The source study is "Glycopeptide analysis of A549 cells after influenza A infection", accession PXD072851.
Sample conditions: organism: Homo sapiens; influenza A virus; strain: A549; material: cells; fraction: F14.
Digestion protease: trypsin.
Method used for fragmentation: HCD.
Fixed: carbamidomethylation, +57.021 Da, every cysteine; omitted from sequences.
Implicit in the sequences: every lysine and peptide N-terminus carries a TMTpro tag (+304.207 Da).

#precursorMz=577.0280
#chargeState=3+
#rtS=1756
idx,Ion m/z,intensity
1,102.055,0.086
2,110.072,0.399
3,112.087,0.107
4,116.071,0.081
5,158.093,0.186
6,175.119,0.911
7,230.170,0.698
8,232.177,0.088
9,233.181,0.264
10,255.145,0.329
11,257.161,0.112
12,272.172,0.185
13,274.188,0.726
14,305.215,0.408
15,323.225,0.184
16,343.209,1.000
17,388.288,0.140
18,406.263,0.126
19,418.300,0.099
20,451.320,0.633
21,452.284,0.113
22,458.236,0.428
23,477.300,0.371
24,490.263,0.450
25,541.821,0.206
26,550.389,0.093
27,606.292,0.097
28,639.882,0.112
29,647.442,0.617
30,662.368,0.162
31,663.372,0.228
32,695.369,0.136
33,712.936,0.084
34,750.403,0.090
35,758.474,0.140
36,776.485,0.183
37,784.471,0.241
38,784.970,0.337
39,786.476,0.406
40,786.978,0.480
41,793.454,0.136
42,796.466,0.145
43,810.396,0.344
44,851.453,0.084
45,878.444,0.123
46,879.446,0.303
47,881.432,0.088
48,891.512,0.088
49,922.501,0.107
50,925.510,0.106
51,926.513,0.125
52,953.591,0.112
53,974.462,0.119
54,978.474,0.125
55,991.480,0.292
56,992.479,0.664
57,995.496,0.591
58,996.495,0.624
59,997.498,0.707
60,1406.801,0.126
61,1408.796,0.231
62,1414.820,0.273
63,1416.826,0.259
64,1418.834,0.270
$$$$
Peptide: TKDEPVK
Conf.: very strong
Lower-ranked matches: none in contention
Modified residues: only the fixed ones
Mass error: +1.1 ppm
Explained intensity: 18%
Bond coverage: 6 of 6
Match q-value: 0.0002
Protein: Ribosome quality control complex subunit NEMF (NEMF, O60524)
Position in protein: 917-923
Taxon: Homo sapiens
Precursor neutral mass: 1728.062 Da
Assigned peaks: imm. E at 102.055, intact tag at 305.215, b_1 at 406.263, y_1 at 451.320, b_3^2 at 477.300, b_4^2 at 541.821, y_2 at 550.389, b_6^2 at 639.882, y_3 at 647.442, y_4-H2O at 758.474, y_4 at 776.485, y_5 at 891.512, b_3 at 953.591